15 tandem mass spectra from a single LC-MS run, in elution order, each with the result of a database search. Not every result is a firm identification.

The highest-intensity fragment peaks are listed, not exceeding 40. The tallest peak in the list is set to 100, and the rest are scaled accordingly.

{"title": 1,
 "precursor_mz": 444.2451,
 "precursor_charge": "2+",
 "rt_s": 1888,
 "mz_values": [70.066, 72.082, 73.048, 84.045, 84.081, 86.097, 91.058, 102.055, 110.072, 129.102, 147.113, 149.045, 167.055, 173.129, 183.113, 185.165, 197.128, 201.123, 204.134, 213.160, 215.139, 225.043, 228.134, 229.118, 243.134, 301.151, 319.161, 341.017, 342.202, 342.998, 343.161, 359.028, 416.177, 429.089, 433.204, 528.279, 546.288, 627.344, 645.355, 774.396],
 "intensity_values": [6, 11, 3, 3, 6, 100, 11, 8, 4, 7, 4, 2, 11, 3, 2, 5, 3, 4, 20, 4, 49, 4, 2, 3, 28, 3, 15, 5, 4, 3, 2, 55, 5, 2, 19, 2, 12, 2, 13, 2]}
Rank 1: LEVINN[Deamidated]GK [98%]
Bonds covered: 7 of 7
Precursor neutral mass: 886.476 Da
Matched peaks:
ion	m/z
V immonium	72.082
E-H2O immonium	84.045
K-NH3 immonium	84.081
L/I immonium	86.097
E immonium	102.055
y1-H2O	129.102
y1	147.113
internal-VI-CO	185.165
internal-EV-CO	201.123
y2	204.134
internal-VI	213.160
a2	215.139
internal-IN	228.134
internal-EV	229.118
b2	243.134
y3-H2O	301.151
y3	319.161
b3	342.202
internal-INN[Deamidated]	343.161
y4-NH3	416.177
y4	433.204
y5	546.288
y6	645.355
y7	774.396

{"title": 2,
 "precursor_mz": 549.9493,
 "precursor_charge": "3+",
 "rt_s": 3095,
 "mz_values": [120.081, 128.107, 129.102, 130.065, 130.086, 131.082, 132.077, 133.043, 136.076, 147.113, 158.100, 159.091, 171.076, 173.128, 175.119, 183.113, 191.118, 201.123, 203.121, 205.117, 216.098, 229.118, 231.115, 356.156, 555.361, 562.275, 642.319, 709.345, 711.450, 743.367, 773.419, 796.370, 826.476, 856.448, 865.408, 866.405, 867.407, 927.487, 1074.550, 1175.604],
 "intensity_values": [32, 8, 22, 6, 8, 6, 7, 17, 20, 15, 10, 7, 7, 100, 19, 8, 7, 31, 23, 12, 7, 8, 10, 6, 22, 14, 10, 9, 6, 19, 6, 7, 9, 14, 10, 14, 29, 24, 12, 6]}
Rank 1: SLSANTFAITGHAETK [99%]
Bonds covered: 8 of 15
Precursor neutral mass: 1646.826 Da
Matched peaks:
ion	m/z
F immonium	120.081
y1-H2O	129.102
y1-NH3	130.086
y1	147.113
a2	173.128
b2-H2O	183.113
b2	201.123
internal-NT	216.098
y6	642.319
y7	743.367
y8	856.448
y9	927.487
y10	1074.550
y11	1175.604

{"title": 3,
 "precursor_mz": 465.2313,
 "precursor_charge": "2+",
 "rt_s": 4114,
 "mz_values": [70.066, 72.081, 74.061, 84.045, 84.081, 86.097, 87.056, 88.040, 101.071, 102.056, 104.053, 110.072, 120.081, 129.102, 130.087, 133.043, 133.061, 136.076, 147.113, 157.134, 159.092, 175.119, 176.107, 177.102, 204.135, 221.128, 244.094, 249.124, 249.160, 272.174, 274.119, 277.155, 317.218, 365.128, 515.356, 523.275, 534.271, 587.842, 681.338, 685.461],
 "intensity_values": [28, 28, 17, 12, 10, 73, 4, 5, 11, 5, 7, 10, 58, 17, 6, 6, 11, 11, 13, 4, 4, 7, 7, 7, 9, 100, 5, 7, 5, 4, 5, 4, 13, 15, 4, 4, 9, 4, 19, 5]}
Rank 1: TFFGC[Carbamidomethyl]IGK [99%]
Bonds covered: 5 of 7
Precursor neutral mass: 928.448 Da
Matched peaks:
ion	m/z
a1	74.061
K-NH3 immonium	84.081
L/I immonium	86.097
F immonium	120.081
y1-H2O	129.102
y1-NH3	130.087
C(cam) immonium	133.043
y1	147.113
y2	204.135
a2	221.128
b2	249.124
y3	317.218
internal-FGC[Carbamidomethyl]	365.128
y5	534.271
y6	681.338

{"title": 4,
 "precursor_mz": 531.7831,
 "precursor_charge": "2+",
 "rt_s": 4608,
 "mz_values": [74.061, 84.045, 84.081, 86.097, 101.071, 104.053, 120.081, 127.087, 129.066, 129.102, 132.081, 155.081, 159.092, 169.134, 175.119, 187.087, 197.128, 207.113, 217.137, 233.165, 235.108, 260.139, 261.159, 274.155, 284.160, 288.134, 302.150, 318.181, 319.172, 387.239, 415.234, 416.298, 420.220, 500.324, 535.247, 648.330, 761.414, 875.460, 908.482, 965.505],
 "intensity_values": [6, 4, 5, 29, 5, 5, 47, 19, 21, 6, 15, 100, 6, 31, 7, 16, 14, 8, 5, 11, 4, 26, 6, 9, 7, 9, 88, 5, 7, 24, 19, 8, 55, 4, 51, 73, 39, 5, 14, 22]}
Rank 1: PGFLLDTSGR [99%]
Bonds covered: 8 of 9
Precursor neutral mass: 1061.552 Da
Matched peaks:
ion	m/z
T immonium	74.061
L/I immonium	86.097
F immonium	120.081
a2	127.087
b2	155.081
y1	175.119
internal-FL-CO	233.165
internal-FL	261.159
a3	274.155
b3	302.150
internal-GFL	318.181
y3	319.172
a4	387.239
b4	415.234
y4	420.220
y5	535.247
y6	648.330
y7	761.414
y8	908.482
y9	965.505

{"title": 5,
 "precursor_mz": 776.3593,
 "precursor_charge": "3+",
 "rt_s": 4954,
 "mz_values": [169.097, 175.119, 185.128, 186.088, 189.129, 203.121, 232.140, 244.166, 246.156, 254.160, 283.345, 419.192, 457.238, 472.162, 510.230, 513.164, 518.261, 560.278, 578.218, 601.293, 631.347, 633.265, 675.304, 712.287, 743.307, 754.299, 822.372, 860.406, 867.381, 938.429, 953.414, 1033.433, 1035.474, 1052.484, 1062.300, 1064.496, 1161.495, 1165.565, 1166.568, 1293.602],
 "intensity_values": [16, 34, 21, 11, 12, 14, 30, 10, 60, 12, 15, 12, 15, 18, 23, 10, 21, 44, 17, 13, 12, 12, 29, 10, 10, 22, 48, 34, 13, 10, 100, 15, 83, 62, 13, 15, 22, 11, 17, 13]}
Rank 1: IASGQGSSC[Carbamidomethyl]GQQLVMFDAQDAR with an M+1 precursor [99%]
Bonds covered: 12 of 21
Precursor neutral mass: 2326.056 Da (M+1 peak)
Matched peaks:
ion	m/z
y1	175.119
b2	185.128
internal-GQ	186.088
a3	244.166
y2	246.156
b5	457.238
y5	560.278
b7	601.293
y6	675.304
y7	822.372
y8	953.414
b11	1033.433
y9	1052.484
b12	1161.495
y10	1165.565
y10 13C	1166.568

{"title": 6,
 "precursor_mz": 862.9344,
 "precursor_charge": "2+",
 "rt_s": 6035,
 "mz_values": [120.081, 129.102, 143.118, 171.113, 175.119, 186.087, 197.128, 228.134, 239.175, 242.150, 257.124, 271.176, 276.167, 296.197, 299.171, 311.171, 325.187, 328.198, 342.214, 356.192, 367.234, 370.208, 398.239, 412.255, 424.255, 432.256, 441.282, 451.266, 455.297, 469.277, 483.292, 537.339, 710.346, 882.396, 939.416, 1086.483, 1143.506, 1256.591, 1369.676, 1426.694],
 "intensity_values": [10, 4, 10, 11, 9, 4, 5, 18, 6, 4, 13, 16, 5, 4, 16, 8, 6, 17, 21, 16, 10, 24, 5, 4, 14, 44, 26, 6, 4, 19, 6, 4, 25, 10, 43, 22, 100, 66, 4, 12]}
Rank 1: VAGAGIIGFGGDYDGVTR [75%]
Precursor neutral mass: 1723.854 Da
Matched peaks:
ion	m/z
F immonium	120.081
a2	143.118
b2	171.113
y1	175.119
internal-GAG	186.087
b3	228.134
internal-AGI	242.150
internal-AGAG	257.124
a4	271.176
y2	276.167
b4	299.171
a5	328.198
b5	356.192
y4	432.256
a6	441.282
b6-H2O	451.266
b6	469.277
y6	710.346
y8	882.396
y9	939.416
y10	1086.483
y11	1143.506
y12	1256.591
y13	1369.676
y14	1426.694

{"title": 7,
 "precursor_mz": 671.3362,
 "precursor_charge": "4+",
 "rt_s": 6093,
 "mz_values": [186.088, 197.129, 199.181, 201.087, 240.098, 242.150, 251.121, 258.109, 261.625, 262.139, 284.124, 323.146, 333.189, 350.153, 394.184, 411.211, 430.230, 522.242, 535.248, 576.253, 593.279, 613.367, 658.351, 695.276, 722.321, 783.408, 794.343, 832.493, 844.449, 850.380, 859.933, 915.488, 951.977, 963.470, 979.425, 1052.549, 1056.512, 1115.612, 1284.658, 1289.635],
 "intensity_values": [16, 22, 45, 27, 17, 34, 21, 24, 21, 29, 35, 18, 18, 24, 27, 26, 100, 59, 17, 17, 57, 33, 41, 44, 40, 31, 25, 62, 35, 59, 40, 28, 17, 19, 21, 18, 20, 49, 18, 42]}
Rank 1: HGQAQAEQIYQELLERDLEPADK with an M+1 precursor [90%]
Bonds covered: 9 of 22
Precursor neutral mass: 2681.316 Da (M+1 peak)
Matched peaks:
ion	m/z
b5++	261.625
y2	262.139
internal-PAD	284.124
b3	323.146
b4	394.184
y4	430.230
b5	522.242
b6-NH3	576.253
b6	593.279
b7	722.321
b8	850.380
y14++	859.933
b9	963.470

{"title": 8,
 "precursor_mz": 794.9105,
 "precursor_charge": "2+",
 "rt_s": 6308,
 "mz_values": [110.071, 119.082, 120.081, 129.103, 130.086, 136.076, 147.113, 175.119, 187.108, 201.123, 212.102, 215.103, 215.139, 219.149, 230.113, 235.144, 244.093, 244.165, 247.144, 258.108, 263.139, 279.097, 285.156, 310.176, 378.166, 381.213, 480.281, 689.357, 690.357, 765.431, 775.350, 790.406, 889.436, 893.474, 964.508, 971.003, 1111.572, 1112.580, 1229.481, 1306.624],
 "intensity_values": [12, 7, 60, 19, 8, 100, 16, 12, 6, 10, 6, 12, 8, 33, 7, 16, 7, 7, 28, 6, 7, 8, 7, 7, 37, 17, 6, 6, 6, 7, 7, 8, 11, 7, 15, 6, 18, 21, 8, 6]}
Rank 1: VDYVFAENGLVAYK with an M+1 precursor [99%]
Bonds covered: 9 of 13
Precursor neutral mass: 1587.806 Da (M+1 peak)
Matched peaks:
ion	m/z
F immonium	120.081
y1-H2O	129.103
y1-NH3	130.086
Y immonium	136.076
y1	147.113
a2	187.108
b2	215.103
internal-VF-CO	219.149
internal-YV-CO	235.144
internal-EN	244.093
internal-VF	247.144
internal-YV	263.139
internal-DY	279.097
internal-NGL	285.156
y2	310.176
b3	378.166
y3	381.213
y4	480.281
y8	893.474
y9	964.508
y10	1111.572
y10 13C	1112.580

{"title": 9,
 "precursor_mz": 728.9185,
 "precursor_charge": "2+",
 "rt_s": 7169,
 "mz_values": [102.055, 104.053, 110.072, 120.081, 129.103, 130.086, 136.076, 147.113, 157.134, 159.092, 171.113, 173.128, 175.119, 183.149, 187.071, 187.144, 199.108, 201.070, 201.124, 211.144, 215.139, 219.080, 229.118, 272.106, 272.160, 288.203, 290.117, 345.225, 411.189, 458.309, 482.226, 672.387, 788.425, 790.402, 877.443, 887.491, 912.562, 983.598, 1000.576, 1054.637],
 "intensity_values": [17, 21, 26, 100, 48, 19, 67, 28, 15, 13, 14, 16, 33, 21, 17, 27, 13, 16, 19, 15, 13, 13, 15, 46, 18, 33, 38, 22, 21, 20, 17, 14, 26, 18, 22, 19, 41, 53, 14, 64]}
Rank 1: MSALAANNLLLGLR [99%]
Bonds covered: 9 of 13
Precursor neutral mass: 1455.822 Da
Matched peaks:
ion	m/z
M immonium	104.053
y1	175.119
b2-H2O	201.070
b2	219.080
b3-H2O	272.106
internal-SAL	272.160
y2	288.203
b3	290.117
y3	345.225
y4	458.309
y8	912.562
y9	983.598
y10	1054.637

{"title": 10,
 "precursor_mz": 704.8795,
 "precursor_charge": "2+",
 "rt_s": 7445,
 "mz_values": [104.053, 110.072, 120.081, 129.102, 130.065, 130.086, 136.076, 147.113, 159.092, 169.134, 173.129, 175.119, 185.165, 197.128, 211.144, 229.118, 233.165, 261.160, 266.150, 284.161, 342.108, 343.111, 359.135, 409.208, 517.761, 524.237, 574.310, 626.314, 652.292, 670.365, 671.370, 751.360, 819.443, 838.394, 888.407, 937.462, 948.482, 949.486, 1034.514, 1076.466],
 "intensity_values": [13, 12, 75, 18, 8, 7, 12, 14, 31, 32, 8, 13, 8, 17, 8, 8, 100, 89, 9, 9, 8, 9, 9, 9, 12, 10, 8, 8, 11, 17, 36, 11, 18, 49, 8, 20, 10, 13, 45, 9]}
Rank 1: LFLPVSVQDFDK with an M+1 precursor [99%]
Bonds covered: 9 of 11
Precursor neutral mass: 1407.744 Da (M+1 peak)
Matched peaks:
ion	m/z
F immonium	120.081
y1-H2O	129.102
y1-NH3	130.086
y1	147.113
internal-PV-CO	169.134
internal-PV	197.128
internal-LP	211.144
a2	233.165
b2	261.160
internal-PVS-H2O	266.150
internal-PVS	284.161
y3	409.208
y9++	517.761
y4	524.237
internal-PVSVQD	626.314
y5	652.292
y6	751.360
y7	838.394
y8	937.462
y9	1034.514

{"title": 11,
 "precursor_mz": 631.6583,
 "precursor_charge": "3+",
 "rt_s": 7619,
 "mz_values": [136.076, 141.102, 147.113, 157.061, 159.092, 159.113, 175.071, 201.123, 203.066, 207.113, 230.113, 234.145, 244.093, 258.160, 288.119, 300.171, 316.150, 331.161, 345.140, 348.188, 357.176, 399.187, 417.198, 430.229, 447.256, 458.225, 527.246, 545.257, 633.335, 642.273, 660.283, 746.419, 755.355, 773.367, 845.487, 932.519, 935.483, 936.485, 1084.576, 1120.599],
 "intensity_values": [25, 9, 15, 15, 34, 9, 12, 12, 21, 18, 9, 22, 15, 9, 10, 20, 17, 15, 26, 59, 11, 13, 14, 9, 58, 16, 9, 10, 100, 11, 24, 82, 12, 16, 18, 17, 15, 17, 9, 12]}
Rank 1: SDLTQDISTSVLWVNSK [99%]
Bonds covered: 14 of 16
Precursor neutral mass: 1891.953 Da
Matched peaks:
ion	m/z
y1	147.113
W immonium	159.092
a2	175.071
internal-IS	201.123
b2	203.066
internal-TQ	230.113
y2	234.145
internal-QD	244.093
internal-LW	300.171
b3	316.150
y3-NH3	331.161
internal-TQD	345.140
y3	348.188
internal-QDI	357.176
b4-H2O	399.187
b4	417.198
y4-NH3	430.229
y4	447.256
internal-DLTQ	458.225
b5-H2O	527.246
b5	545.257
y5	633.335
b6-H2O	642.273
b6	660.283
y6	746.419
b7-H2O	755.355
b7	773.367
y7	845.487
y8	932.519
y10	1120.599

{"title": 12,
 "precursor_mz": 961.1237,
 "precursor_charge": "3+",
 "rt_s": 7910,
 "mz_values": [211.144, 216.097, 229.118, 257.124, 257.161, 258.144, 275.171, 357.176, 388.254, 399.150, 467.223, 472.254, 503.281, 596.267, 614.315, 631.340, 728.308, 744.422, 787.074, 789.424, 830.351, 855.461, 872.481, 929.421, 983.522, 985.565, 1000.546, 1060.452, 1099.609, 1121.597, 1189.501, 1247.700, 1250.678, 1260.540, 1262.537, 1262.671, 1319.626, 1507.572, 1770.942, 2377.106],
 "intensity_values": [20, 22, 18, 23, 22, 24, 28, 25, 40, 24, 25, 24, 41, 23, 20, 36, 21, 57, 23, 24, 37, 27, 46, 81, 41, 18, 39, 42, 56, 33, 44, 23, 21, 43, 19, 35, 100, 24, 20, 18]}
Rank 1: GMLHFEDVMEAGSSQYVQQLQDLQK [99%]
Bonds covered: 14 of 24
Precursor neutral mass: 2880.349 Da
Matched peaks:
ion	m/z
internal-SQ	216.097
internal-DL	229.118
internal-QQ	257.124
y2-H2O	257.161
y2-NH3	258.144
y2	275.171
internal-LQD	357.176
y3	388.254
y4	503.281
y5-NH3	614.315
y5	631.340
y6	744.422
b7	830.351
y7-NH3	855.461
y7	872.481
b8	929.421
y8-NH3	983.522
y8	1000.546
b9	1060.452
y9	1099.609
b10	1189.501
b11	1260.540
y10	1262.671

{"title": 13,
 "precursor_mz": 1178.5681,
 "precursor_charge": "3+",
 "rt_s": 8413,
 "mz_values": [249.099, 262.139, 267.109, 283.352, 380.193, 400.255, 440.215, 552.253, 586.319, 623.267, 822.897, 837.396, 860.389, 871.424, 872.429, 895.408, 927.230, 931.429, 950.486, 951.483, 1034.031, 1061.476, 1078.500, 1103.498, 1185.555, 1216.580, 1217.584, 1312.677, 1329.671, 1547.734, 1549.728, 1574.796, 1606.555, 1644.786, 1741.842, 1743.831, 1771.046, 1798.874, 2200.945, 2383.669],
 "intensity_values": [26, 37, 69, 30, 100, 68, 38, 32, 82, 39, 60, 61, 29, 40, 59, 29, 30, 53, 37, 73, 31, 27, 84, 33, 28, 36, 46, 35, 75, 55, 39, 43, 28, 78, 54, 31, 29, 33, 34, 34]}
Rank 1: EHLPPPSEDTLILMC[Carbamidomethyl]GPPPMIQFAC[Carbamidomethyl]NPNLDK with an M+2 precursor [90%]
Bonds covered: 14 of 30
Precursor neutral mass: 3532.682 Da (M+2 peak)
Matched peaks:
ion	m/z
b2-H2O	249.099
y2	262.139
b2	267.109
b3	380.193
internal-PNLD	440.215
b10++	552.253
y5	586.319
internal-PPPSED	623.267
y14++	822.897
y7	860.389
y15++	871.424
y8	931.429
y9-NH3	1061.476
y9	1078.500
b10	1103.498
b11	1216.580
b11 13C	1217.584
b12	1329.671
y13	1547.734
y14	1644.786
y15	1741.842
y16	1798.874

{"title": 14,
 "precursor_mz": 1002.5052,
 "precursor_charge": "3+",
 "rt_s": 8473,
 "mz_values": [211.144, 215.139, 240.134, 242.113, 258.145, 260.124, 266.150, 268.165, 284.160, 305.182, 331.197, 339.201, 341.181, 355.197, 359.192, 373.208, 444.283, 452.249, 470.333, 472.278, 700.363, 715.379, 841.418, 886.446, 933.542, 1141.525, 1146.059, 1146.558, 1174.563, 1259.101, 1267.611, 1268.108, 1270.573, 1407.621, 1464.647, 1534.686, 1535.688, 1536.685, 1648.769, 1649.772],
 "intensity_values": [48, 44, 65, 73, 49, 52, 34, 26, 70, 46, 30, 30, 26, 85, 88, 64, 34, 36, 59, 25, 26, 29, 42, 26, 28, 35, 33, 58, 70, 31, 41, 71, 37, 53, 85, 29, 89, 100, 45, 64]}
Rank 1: ITSAVWGPLGEFVIAGHENGEFNQFSAK [90%]
Bonds covered: 14 of 27
Precursor neutral mass: 3004.494 Da
Matched peaks:
ion	m/z
internal-PL	211.144
b2	215.139
internal-SAV-H2O	240.134
internal-TSA-H2O	242.113
internal-SAV	258.145
internal-TSA	260.124
internal-GPL	268.165
b3-H2O	284.160
y3	305.182
b4-H2O	355.197
internal-TSAV	359.192
b4	373.208
a5	444.283
y4	452.249
b5	472.278
b7	715.379
y7	841.418
y10	1141.525
y21++	1146.059
y21++ 13C	1146.558
y22++	1174.563
y23-NH3++	1259.101
y23++	1267.611
y23++ 13C	1268.108
y11	1270.573
y12	1407.621
y13	1464.647
y14	1535.688
y14 13C	1536.685
y15	1648.769
y15 13C	1649.772

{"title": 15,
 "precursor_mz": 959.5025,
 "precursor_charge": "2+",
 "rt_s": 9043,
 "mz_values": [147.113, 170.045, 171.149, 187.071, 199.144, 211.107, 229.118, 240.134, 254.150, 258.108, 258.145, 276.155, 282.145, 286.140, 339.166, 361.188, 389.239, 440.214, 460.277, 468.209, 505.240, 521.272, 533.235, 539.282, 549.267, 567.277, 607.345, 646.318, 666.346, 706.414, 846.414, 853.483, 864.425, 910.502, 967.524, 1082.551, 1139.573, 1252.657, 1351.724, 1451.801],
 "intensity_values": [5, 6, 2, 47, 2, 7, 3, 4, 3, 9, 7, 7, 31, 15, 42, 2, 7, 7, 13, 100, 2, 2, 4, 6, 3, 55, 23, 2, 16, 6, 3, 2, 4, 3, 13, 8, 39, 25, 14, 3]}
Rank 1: LN[Ammonia-loss]AGEVVIGDGGFVFALEK [75%]
Precursor neutral mass: 1916.990 Da
Matched peaks:
ion	m/z
y1	147.113
internal-VV-CO	171.149
internal-GE	187.071
internal-VV	199.144
b2	211.107
internal-EV	229.118
a3	254.150
internal-AGE	258.108
y2-H2O	258.145
y2	276.155
b3	282.145
internal-GEV	286.140
b4	339.166
internal-GGFV	361.188
y3	389.239
a5	440.214
y4	460.277
b5	468.209
a6	539.282
b6-H2O	549.267
b6	567.277
y5	607.345
b7	666.346
y6	706.414
y7	853.483
y8	910.502
y9	967.524
y10	1082.551
y11	1139.573
y12	1252.657
y13	1351.724

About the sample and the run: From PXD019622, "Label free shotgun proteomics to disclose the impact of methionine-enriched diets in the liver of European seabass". The sample was taken from Dicentrarchus labrax. The sample: material: liver; time: 85 days of feeding. The enzyme used for digestion was trypsin. Tandem mass spectra were obtained on Q Exactive.